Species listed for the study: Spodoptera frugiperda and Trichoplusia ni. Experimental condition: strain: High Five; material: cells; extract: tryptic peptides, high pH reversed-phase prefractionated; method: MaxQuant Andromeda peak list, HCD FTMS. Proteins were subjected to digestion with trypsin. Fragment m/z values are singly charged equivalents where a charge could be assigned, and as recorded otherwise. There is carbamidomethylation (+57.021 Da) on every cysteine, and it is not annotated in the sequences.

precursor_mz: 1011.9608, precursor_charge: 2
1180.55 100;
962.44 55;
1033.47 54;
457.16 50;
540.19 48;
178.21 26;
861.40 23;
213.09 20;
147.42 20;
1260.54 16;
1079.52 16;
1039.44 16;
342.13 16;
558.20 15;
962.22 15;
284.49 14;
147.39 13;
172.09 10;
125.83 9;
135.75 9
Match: VSPDEDTVFATGGEENDLK (0.60)
Fragment ions: 861.40 = y8, 962.44 = y9 +T, 1033.47 = y10 +A, 1180.55 = y11 +F, 213.09 = int. PD, 342.13 = int. PDE, 457.16 = int. PDED